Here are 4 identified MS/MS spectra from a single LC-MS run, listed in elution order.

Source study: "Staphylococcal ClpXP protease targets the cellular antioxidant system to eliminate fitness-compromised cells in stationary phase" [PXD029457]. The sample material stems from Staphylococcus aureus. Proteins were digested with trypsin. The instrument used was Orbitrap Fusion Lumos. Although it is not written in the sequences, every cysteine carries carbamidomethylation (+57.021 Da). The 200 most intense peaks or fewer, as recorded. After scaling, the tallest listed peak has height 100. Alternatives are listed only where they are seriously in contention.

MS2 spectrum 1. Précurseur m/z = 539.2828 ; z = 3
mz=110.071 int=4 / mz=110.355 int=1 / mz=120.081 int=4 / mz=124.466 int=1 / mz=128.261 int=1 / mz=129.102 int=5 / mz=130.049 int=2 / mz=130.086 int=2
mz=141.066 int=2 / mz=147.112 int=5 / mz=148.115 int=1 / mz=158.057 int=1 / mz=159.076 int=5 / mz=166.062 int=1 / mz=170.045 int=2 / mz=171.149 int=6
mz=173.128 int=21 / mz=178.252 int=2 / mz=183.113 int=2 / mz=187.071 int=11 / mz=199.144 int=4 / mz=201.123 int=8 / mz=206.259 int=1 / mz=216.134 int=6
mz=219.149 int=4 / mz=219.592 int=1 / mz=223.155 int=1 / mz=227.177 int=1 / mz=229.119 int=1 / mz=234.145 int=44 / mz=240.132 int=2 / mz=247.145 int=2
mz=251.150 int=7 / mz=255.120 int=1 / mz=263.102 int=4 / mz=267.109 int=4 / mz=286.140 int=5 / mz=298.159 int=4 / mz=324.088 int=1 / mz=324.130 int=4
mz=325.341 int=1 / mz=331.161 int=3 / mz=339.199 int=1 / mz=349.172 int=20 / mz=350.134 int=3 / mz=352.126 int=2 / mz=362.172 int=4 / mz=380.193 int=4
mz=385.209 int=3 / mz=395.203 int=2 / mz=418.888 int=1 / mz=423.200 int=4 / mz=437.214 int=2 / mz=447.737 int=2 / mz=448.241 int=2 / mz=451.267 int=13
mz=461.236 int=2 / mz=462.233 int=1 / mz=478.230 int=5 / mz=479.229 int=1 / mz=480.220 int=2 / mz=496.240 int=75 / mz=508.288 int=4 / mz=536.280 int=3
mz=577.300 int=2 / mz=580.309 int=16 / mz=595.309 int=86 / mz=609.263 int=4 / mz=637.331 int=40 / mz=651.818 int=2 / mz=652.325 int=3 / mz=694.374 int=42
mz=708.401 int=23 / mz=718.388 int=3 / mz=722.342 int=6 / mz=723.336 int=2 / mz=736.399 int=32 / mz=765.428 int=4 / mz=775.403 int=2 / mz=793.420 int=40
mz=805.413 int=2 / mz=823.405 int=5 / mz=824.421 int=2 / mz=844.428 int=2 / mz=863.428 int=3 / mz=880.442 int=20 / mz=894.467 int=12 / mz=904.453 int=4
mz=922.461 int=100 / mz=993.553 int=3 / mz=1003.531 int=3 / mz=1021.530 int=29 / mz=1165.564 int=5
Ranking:
1. SLVHEAVGEVVFDSK (confident, 99%)
Chemical formula: C72H114N18O24 | Monoisotopic mass: 1614.8253 Da | Cleavages seen: 10 of 14
Ion assignments: imm H (110.07), imm F (120.08), y1-H2O (129.10), y1-NH3 (130.09), y1 (147.11), y1 isotope (148.12), internal-GE-CO (159.08), internal-VV-CO (171.15), a2 (173.13), b2-H2O (183.11), internal-GE (187.07), internal-VV (199.14), b2 (201.12), y2-H2O (216.13), internal-VF-CO (219.15), internal-EV (229.12), y2 (234.15), internal-VF (247.15), internal-FD (263.10), internal-HE (267.11), internal-VGE (286.14), y5++ (298.16), y3-H2O (331.16), y3 (349.17), internal-FDS (350.13), internal-VFD (362.17), internal-VGEV (385.21), internal-VHEA (437.21), internal-VVFD (461.24), y4-H2O (478.23), y4-H2O isotope (479.23), y4 (496.24), y5-H2O (577.30), y5 (595.31), b6 (637.33), y6 (694.37), a7 (708.40), b7-H2O (718.39), b7 (736.40), a8 (765.43), b8-H2O (775.40), b8 (793.42), y7-H2O (805.41), y8 (880.44), a9 (894.47), b9-H2O (904.45), b9 (922.46), b10 (1021.53)

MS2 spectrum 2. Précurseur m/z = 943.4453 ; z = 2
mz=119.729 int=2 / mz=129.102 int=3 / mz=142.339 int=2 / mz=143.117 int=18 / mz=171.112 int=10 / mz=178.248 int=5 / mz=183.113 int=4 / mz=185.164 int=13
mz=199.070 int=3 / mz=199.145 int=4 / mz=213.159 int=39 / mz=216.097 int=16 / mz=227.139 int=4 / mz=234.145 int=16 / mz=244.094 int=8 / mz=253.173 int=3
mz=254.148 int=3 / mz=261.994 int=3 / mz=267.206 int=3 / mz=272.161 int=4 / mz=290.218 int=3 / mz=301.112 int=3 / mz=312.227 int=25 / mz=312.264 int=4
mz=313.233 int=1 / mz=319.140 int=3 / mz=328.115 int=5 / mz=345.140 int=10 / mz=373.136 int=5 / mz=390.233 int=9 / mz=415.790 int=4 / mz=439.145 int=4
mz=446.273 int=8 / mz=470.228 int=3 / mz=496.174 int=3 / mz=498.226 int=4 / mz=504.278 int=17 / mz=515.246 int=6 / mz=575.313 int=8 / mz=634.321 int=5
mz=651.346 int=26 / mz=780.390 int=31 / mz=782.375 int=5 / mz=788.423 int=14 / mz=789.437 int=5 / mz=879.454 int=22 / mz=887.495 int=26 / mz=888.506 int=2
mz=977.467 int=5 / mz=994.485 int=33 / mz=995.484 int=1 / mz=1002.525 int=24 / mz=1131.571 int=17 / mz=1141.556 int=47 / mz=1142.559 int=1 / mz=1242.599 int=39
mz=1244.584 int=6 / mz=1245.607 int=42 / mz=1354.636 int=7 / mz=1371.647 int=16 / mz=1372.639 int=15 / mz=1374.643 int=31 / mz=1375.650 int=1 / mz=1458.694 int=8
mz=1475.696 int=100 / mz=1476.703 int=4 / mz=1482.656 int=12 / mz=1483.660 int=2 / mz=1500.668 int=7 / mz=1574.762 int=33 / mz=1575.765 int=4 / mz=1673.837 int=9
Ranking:
1. GITNEETFDVEFNGVSK (confident, 99%)
Chemical formula: C82H124N20O31 | Monoisotopic mass: 1884.8741 Da | Cleavages seen: 13 of 16 | Protein: UPF0312 protein SAV2687 (SAV2687, Q99QV4)
Ion assignments: y1-H2O (129.10), a2 (143.12), b2 (171.11), y2 (234.15), b3-H2O (254.15), b3 (272.16), internal-FNG (319.14), internal-TNE (345.14), internal-NEE (373.14), y4 (390.23), b5-NH3 (498.23), y5 (504.28), b5 (515.25), y6-NH3 (634.32), y6 (651.35), y7 (780.39), y8 (879.45), y9-NH3 (977.47), y9 (994.49), y9 isotope (995.48), y10 (1141.56), y10 isotope (1142.56), y11 (1242.60), y12-NH3 (1354.64), y12 (1371.65), y12 isotope (1372.64), y13-H2O (1482.66), y13-H2O isotope (1483.66), y13 (1500.67)

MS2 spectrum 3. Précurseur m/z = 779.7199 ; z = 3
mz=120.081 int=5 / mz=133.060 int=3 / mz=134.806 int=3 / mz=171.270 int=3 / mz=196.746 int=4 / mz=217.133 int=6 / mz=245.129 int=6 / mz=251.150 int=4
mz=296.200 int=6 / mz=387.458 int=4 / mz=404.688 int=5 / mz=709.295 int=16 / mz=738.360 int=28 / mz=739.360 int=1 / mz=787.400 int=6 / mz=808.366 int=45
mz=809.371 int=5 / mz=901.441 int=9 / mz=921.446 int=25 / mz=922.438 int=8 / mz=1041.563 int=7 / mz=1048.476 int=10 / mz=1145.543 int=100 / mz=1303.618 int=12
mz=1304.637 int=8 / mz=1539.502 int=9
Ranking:
1. HLPDMDVIISAPFYPAYMTR (probable, 90%)
Chemical formula: C108H161N25O29S2 | Monoisotopic mass: 2336.1333 Da | Cleavages seen: 9 of 19
Ion assignments: imm F (120.08), internal-PF-CO (217.13), internal-PF (245.13), b2 (251.15), b7++ (404.69), b6 (709.30), y6 (738.36), y6 isotope (739.36), b7 (808.37), b7 isotope (809.37), y7 (901.44), b8 (921.45), y8 (1048.48), y9 (1145.54), y11 (1303.62)

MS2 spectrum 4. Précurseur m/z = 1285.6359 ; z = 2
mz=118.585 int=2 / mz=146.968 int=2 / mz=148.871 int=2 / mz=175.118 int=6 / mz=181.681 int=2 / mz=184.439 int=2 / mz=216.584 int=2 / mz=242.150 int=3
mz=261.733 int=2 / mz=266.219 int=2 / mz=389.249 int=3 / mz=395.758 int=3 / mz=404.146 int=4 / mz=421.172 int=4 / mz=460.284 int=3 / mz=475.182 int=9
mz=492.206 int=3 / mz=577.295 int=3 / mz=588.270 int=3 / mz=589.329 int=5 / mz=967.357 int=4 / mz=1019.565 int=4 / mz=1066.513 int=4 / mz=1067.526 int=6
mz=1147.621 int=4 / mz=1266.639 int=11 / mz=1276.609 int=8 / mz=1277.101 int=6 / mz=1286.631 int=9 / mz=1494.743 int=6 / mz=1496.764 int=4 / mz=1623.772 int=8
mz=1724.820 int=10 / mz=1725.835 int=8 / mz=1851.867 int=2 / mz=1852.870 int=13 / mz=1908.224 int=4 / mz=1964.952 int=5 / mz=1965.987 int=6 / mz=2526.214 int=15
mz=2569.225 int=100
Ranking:
1. QYEALLQTEEVTVNFTDEAITR (confident, 99%)
Chemical formula: C112H176N28O41 | Monoisotopic mass: 2569.2548 Da | Cleavages seen: 13 of 21 | Protein: ATP-dependent protease ATPase subunit HslU (hslU, P63796)
Ion assignments: y1 (175.12), y3 (389.25), b3-NH3 (404.15), b3 (421.17), y4 (460.28), b4-NH3 (475.18), b4 (492.21), b5-NH3 (588.27), y5 (589.33), y9 (1066.51), y11 (1266.64), prec-H2O++ (1276.61), prec-H2O++ isotope (1277.10), y13 (1494.74), y14 (1623.77), y15 (1724.82), y15 isotope (1725.84), y16 (1852.87), y17 (1965.99)